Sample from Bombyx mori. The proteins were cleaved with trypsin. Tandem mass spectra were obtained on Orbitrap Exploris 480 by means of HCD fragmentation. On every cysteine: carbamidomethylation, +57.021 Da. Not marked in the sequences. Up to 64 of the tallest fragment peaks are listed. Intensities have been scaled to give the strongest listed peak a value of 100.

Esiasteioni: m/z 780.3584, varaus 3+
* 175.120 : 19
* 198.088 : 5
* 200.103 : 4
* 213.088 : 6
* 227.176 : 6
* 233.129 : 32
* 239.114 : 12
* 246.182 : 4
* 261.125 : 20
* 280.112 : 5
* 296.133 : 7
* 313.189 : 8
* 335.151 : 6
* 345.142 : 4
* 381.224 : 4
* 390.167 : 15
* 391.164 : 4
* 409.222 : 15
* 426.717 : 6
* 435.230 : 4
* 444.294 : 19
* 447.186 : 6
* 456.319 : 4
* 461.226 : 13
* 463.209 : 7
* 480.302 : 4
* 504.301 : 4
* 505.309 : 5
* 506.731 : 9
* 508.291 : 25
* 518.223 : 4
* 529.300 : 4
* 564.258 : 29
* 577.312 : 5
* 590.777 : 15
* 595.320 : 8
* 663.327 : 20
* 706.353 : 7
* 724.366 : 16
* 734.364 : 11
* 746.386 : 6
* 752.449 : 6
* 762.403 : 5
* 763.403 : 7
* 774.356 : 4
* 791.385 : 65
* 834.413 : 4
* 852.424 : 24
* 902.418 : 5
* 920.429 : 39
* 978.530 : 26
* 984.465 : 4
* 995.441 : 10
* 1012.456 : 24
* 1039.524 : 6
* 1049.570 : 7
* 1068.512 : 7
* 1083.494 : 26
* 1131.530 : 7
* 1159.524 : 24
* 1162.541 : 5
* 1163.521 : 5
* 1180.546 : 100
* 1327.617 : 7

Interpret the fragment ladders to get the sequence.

The uncharged mass of the precursor at m/z 780.3584 (3+) is 2338.053 Da.

y series, C-terminal residue first, counted from water plus a proton (19.018):
y1 175.120: +156.102 = R
y2 335.151: +160.031 = C(+57.02)
y3 463.209: +128.058 = Q
y4 564.258: +101.049 = T
y5 663.327: +99.069 = V
y6 734.364: +71.037 = A
y7 791.385: +57.021 = G
y8 920.429: +129.044 = E
y9 1083.494: +163.065 = Y
y10 1180.546: +97.052 = P
y11 1327.617: +147.071 = F
MH+ minus the last y ion: 1011.44 = an unassigned stretch

b series, read from the N-terminus, starting from a proton (1.007):
b2 239.114: +238.107 = maybe H + T; order not shown
b3 296.133: +57.019 = G
b4 409.222: +113.089 = L/I
b5 508.291: +99.069 = V
b6 595.320: +87.029 = S
b7 724.366: +129.046 = E
b8 852.424: +128.058 = Q
b9 1012.456: +160.032 = C(+57.02)
b10 1159.524: +147.068 = F

These steps get as far as <gap 238.107>GLVSEQCFPYEGAVTQCR, leaving the gaps open. Each L may be isoleucine.

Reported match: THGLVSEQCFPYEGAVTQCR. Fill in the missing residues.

Gap 238.107 -> TH (238.107)
Calculated mass 2338.047 Da; observed 2338.053 Da.

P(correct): 99%
Ion assignments:
y1	175.120
int(PY-CO)	233.129
b2	239.114
int(PY)	261.125
b3	296.133
y2	335.151
int(SEQ)	345.142
a4	381.224
int(PYE)	390.167
b4	409.222
b8 2+	426.717
int(PYEG)	447.186
y3	463.209
b9 2+	506.731
b5	508.291
int(PYEGA)	518.223
y4	564.258
b6-H2O	577.312
y10 2+	590.777
b6	595.320
y5	663.327
b7-H2O	706.353
b7	724.366
y6	734.364
prec-H2O 3+	774.356
y7	791.385
b8-H2O	834.413
b8	852.424
y8-H2O	902.418
y8	920.429
a9	984.465
b9	1012.456
y9	1083.494
a10	1131.530
b10	1159.524
y10-H2O	1162.541
y10-NH3	1163.521
y10	1180.546
y11	1327.617